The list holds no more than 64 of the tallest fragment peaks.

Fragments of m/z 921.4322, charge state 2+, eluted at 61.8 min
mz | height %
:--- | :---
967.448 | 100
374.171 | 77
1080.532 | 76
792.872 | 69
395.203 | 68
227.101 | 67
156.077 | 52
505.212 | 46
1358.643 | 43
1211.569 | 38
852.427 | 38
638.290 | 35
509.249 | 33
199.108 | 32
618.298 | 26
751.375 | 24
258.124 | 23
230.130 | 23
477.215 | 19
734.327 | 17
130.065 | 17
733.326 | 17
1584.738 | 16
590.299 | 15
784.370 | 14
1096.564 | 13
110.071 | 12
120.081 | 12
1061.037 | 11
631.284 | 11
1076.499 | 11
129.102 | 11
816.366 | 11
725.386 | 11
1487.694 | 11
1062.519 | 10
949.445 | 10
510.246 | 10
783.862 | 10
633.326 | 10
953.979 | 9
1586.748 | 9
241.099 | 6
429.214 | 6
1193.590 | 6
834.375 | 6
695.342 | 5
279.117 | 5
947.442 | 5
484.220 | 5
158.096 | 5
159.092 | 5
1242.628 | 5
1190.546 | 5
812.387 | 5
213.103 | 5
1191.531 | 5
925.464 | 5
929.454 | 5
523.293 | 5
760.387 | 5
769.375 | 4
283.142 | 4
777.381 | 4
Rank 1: WAPEFMIDTLENPAAH [0.99]
Modified residues: none; Calculated mass: 1840.8454 Da; Precursor error: +2.4 ppm; Protein: Mediator of RNA polymerase II transcription subunit 12 (MED12, Q93074); Organism: Homo sapiens; Order not shown by the fragments: W1-A2, P13-A15
Explained peaks:
Imm-H	110.071
Imm-F	120.081
y1	156.077
Imm-W	159.092
internal PE-CO	199.108
internal PE	227.101
a2	230.130
b2	258.124
internal FM	279.117
internal NPA	283.142
internal PEF	374.171
y4	395.203
b4	484.220
internal PEFM	505.212
y5	509.249
internal PEFMI	618.298
b5	631.284
y6	638.290
internal PEFMID	733.326
y7	751.375
y14-H2O^2	783.862
y14-H2O^2 13C	784.370
y14^2	792.872
y8	852.427
y9-H2O	949.445
y9	967.448
y10-H2O	1062.519
y10	1080.532
y11	1211.569
y12	1358.643
y13	1487.694
y14	1584.738

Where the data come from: The biological source of the sample is Homo sapiens. Fragmented by HCD.